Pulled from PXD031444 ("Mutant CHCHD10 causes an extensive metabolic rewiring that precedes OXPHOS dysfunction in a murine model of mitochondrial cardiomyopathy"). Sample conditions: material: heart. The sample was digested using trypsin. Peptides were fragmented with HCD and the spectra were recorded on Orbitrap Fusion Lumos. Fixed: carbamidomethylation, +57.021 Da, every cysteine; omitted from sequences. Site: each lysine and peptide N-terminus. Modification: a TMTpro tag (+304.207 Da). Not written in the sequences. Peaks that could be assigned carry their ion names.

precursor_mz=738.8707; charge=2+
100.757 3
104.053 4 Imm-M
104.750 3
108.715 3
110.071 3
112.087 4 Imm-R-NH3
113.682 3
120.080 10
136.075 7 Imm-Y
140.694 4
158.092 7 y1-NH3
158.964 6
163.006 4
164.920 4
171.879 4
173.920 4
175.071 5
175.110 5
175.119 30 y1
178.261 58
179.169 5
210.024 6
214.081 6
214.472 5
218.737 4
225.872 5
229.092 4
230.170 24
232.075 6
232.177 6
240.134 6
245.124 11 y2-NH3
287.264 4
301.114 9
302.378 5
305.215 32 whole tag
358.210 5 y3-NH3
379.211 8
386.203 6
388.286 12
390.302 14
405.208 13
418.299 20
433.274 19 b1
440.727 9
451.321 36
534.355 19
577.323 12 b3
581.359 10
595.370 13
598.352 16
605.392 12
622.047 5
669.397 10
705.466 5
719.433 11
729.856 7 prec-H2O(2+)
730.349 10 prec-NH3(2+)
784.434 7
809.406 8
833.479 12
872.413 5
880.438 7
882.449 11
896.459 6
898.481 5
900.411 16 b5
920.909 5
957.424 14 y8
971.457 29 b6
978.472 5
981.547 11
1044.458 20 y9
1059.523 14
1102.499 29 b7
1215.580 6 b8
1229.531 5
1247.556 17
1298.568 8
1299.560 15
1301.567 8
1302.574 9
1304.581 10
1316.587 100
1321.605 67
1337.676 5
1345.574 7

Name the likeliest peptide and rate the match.
QSGYCAMISR
Conf.: firm
Not ruled out: -

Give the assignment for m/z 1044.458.
The peak at m/z 1044.458 comes from y9, that is, the last 9 residues (SGYCAMISR), charge 1+.